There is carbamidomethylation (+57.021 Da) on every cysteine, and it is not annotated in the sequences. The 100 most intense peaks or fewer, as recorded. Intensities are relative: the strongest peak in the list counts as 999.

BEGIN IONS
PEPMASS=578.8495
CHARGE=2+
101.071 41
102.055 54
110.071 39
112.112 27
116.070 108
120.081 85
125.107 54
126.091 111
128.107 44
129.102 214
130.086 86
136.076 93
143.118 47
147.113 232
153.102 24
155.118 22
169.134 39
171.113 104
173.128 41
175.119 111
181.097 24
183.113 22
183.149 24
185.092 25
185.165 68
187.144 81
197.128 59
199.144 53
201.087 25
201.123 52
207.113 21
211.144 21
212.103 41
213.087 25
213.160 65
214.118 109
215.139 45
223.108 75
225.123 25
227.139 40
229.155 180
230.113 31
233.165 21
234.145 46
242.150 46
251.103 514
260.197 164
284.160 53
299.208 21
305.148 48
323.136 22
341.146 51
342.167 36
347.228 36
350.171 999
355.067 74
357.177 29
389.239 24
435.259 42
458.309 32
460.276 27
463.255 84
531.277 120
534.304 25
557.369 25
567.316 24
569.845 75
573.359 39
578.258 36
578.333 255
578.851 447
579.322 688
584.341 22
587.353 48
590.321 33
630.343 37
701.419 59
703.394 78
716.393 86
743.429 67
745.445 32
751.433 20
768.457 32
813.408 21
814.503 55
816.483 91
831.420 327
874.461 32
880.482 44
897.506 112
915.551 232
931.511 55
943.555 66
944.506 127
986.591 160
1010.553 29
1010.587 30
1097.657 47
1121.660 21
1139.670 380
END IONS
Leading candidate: [+42.0106]-KATLQLAEIK
How sure: 90%
Formula: C52H93N13O16
Calculated mass: 1155.6863 Da
Matched intensity: 27%
Cleavages seen: 9 of 9
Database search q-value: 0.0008
Observed mass: 1155.684 Da
Residues the ladder does not order: none
Peak identities:
m/z 101.071: imm. Q
m/z 102.055: imm. E
m/z 129.102: y1-18
m/z 130.086: y1-17
m/z 143.118: a1
m/z 147.113: y1
m/z 171.113: b1
m/z 225.123: b2-17
m/z 242.150: b2
m/z 260.197: y2
m/z 284.160: b5-17^2
m/z 389.239: y3
m/z 460.276: y4
m/z 567.316: b5-17
m/z 569.845: p-18^2
m/z 573.359: y5
m/z 578.851: p^2
m/z 584.341: b5
m/z 701.419: y6
m/z 751.433: b7-17
m/z 768.457: b7
m/z 814.503: y7
m/z 880.482: b8-17
m/z 897.506: b8
m/z 915.551: y8
m/z 986.591: y9
m/z 1010.587: b9

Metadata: Sample species: Nicotiana benthamiana. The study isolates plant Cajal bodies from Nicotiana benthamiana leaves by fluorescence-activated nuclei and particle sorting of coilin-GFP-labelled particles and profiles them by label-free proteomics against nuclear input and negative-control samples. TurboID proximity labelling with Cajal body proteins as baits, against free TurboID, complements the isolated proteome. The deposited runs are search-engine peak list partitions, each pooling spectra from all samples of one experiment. Recorded for this sample: material: leaf nuclear fractions and isolated Cajal bodies; extract: fluorescence-activated sorted nuclei and particles, crosslink reversed; method: label-free, Orbitrap Exploris 480, top20 HCD; pooled peak list. Digestion of the proteins employed trypsin. Charge deconvolution was applied to those fragments whose charge was readable.